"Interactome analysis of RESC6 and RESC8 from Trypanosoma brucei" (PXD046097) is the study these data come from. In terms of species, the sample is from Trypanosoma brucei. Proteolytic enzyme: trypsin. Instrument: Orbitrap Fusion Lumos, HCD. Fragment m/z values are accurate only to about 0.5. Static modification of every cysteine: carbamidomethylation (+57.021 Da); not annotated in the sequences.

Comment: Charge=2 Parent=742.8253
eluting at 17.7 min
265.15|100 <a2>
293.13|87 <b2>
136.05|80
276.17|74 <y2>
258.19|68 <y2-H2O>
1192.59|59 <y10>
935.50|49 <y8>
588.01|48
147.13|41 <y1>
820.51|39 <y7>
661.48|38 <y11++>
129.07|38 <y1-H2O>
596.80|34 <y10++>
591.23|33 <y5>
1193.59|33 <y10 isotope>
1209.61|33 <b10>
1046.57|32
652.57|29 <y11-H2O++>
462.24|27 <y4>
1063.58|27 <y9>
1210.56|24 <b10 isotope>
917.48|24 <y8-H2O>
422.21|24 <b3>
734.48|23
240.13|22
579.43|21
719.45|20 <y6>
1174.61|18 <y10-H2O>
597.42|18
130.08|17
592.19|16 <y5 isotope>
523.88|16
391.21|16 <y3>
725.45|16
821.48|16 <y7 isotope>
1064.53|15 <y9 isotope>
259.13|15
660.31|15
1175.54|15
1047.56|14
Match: YEEQDTKEADEK
Probability correct: 0.99
Modifications: none
Elemental formula: C61H93N15O28
Monoisotopic mass: 1483.6314 Da
Mass error: +3.1 ppm
Explained intensity: 74%
Bonds covered: 11 of 11
Precursor neutral mass: 1483.636 Da